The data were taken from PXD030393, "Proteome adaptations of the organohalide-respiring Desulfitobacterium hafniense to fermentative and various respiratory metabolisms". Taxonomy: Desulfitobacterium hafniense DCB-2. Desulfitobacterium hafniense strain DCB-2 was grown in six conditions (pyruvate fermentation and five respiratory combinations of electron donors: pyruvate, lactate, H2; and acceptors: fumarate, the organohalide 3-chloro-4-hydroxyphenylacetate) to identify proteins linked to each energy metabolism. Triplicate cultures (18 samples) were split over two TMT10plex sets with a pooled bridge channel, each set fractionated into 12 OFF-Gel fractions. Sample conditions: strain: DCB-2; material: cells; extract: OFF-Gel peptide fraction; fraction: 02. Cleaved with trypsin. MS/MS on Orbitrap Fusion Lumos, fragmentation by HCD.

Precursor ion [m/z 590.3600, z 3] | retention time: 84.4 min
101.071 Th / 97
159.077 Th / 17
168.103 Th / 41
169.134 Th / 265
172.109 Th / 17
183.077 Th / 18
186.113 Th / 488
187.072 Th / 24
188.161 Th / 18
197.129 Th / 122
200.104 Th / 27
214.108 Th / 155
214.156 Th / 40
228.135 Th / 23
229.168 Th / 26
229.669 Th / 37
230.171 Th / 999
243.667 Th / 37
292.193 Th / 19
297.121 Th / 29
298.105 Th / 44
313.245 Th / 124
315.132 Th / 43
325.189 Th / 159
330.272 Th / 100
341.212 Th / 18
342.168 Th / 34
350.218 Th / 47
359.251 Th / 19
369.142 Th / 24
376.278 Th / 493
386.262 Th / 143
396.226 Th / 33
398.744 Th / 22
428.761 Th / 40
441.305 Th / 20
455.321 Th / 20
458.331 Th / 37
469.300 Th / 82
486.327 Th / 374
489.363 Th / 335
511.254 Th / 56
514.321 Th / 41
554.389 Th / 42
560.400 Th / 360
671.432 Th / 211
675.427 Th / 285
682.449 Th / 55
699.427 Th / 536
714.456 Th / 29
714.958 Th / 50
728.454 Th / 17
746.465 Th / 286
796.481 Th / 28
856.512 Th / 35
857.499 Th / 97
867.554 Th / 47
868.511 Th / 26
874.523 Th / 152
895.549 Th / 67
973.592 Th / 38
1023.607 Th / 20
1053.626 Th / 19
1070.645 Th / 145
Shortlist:
* (tmt)-IQK(succ)PVQADALK(tmt) (prob. 90%)
Elemental formula: C74[13C]8H139N17[15N]2O23
Calculated monoisotopic mass: 1768.0500 Da
Mass error: +4.6 ppm
Explained intensity: 71%
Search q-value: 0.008
Taxon: Desulfitobacterium hafniense
Observed mass: 1768.058 Da
Peaks accounted for:
101.071: imm Q
159.077: int(AD-28)
169.134: int(PV-28)
172.109: int(QA-28)
187.072: int(AD)
197.129: int(PV)
200.104: int(QA)
228.135: int(VQ)
230.171: whole tag
315.132: int(QAD)
325.189: int(PVQ)
341.212: b3-18^2
350.218: b3^2
359.251: y1-17
376.278: y1
396.226: int(PVQA)
398.744: b4^2
428.761: y6-18^2
489.363: y2
511.254: int(PVQAD)
560.400: y3
671.432: a3
675.427: y4
699.427: b3
728.454: y5-18
746.465: y5
796.481: b4
856.512: y6-18
857.499: y6-17
867.554: a5
874.523: y6
895.549: b5
973.592: y7
1023.607: b6
1053.626: y8-17
1070.645: y8